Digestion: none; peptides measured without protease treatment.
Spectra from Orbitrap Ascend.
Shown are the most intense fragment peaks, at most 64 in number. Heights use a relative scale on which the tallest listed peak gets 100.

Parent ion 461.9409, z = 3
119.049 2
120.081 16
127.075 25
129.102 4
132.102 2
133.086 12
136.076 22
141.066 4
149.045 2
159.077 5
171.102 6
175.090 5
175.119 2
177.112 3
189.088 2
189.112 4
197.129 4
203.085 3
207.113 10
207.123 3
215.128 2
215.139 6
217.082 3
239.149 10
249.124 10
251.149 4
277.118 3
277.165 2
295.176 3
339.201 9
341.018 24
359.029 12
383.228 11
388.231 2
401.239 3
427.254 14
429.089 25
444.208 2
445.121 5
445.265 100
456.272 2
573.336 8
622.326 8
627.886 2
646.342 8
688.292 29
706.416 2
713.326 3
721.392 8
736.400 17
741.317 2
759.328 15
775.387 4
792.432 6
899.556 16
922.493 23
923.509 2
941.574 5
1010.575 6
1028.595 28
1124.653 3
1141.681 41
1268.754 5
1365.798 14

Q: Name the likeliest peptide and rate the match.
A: ELIELRNKVNR (0.99)

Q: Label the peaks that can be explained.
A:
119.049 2 ?
120.081 16 ?
127.075 25 ?
129.102 4 ?
132.102 2 ?
133.086 12 ?
136.076 22 ?
141.066 4 ?
149.045 2 ?
159.077 5 ?
171.102 6 ?
175.090 5 ?
175.119 2 y1
177.112 3 ?
189.088 2 ?
189.112 4 ?
197.129 4 ?
203.085 3 ?
207.113 10 ?
207.123 3 ?
215.128 2 ?
215.139 6 a2
217.082 3 ?
239.149 10 ?
249.124 10 ?
251.149 4 ?
277.118 3 ?
277.165 2 ?
295.176 3 ?
339.201 9 ?
341.018 24 ?
359.029 12 ?
383.228 11 ?
388.231 2 y3
401.239 3 ?
427.254 14 ?
429.089 25 ?
444.208 2 ?
445.121 5 ?
445.265 100 ?
456.272 2 ?
573.336 8 ?
622.326 8 ?
627.886 2 y10²⁺
646.342 8 ?
688.292 29 ?
706.416 2 ?
713.326 3 ?
721.392 8 ?
736.400 17 ?
741.317 2 ?
759.328 15 ?
775.387 4 ?
792.432 6 ?
899.556 16 y7
922.493 23 ?
923.509 2 ?
941.574 5 ?
1010.575 6 ?
1028.595 28 y8
1124.653 3 y9-NH3
1141.681 41 y9
1268.754 5 ?
1365.798 14 ?

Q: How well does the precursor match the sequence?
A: Calculated m/z 461.9404 implies an error of +1.1 ppm.

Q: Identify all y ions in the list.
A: y1, y3, y7, y8, y9 and y10.

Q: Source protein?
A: Protein TFG (TFG, Q92734), residues 108 to 118.

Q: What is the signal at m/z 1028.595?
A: m/z 1028.595 is due to y8, that is, the last 8 residues (ELRNKVNR), charge 1+.